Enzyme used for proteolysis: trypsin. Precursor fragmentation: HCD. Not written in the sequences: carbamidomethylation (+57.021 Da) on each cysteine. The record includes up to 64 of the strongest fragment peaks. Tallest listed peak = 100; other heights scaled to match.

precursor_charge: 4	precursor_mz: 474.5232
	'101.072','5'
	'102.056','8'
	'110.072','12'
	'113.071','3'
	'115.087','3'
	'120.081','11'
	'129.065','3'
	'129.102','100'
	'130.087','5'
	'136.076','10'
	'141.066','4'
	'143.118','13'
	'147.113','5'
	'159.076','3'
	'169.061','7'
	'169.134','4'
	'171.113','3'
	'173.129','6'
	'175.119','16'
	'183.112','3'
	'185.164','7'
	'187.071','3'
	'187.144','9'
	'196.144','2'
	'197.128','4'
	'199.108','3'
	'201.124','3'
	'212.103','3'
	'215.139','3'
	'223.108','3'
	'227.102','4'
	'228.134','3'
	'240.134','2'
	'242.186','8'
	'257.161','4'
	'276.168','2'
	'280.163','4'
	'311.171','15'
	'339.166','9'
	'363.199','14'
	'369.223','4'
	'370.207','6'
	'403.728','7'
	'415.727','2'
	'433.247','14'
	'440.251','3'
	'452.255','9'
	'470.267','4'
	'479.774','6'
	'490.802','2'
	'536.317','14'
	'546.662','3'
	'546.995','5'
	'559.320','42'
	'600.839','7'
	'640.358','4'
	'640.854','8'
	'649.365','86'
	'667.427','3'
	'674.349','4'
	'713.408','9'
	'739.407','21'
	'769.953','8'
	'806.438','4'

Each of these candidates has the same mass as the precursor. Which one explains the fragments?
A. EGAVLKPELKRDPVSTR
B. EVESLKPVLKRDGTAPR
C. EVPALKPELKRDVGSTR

Candidate A. Matched b and y ion counts: 17 for A, 1 for B and 4 for C.

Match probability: 99%
Identified fragments:
- 175.12: y1
- 276.17: y2
- 363.20: y3
- 559.32: y5
- 280.16: y5++
- 674.35: y6
- 415.73: y7++
- 479.77: y8++
- 536.32: y9++
- 600.84: y10++
- 649.37: y11++
- 433.25: y11+++
- 713.41: y12++
- 769.95: y13++
- 546.66: y14+++
- 187.07: b2
- 470.27: b5
- 640.36: y11-H2O++
- 640.85: y11-NH3++
- 169.06: b2-H2O
- 339.17: b4-H2O
- 452.26: b5-H2O
- 806.44: b8-H2O
- 403.73: b8-H2O++
- 102.06: a1
- 159.08: a2
- 101.07: internal-GA-CO
- 129.07: internal-GA
- 143.12: internal-AV-CO
- 169.13: internal-PV-CO
- 171.11: internal-AV
- 197.13: internal-PV
- 199.11: internal-PE-CO
- 227.10: internal-PE
- 228.13: internal-GAV
- 242.19: internal-LK
- 739.41: internal-PELKRD
- 547.00: y14+++ isotope